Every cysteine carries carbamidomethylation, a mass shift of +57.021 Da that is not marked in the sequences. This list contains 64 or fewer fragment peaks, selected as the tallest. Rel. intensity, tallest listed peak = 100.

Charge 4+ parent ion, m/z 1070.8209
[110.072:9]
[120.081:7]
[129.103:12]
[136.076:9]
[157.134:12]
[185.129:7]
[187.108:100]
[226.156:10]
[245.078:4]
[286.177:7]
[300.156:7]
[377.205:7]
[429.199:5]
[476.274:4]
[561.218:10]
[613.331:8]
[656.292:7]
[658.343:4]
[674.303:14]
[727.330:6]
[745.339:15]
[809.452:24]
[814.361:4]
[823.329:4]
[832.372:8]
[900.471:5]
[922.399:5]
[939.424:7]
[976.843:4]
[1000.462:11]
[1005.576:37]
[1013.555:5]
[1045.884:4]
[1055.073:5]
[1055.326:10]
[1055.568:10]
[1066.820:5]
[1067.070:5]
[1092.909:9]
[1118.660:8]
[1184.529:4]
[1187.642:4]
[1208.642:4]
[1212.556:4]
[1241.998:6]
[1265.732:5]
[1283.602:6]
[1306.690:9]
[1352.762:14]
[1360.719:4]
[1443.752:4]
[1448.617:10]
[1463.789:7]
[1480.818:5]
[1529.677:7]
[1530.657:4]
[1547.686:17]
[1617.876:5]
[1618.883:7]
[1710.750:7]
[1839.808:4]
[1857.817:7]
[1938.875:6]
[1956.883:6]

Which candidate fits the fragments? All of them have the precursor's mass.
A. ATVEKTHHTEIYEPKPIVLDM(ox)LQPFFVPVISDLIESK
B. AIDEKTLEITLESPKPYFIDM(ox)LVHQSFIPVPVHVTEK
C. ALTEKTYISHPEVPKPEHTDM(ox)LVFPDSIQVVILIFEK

Candidate B, AIDEKTLEITLESPKPYFIDM(ox)LVHQSFIPVPVHVTEK. b and y ions matched in the spectrum: 2 for A, 20 for B and 2 for C.

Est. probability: 99%
Fragment ions: [(377.205, "y3"), (476.274, "y4"), (613.331, "y5"), (809.452, "y7"), (1005.576, "y9"), (1118.660, "y10"), (1265.732, "y11"), (1352.762, "y12"), (1480.818, "y13"), (1617.876, "y14"), (1306.690, "y22^2"), (1241.998, "y32^3"), (185.129, "b2"), (300.156, "b3"), (429.199, "b4"), (658.343, "b6"), (900.471, "b8"), (1013.555, "b9"), (1443.752, "b13"), (976.843, "b25^3"), (129.103, "y1-18"), (1463.789, "y13-17"), (157.134, "a2"), (110.072, "H immonium"), (120.081, "F immonium"), (136.076, "Y immonium"), (1618.883, "y14 13C")]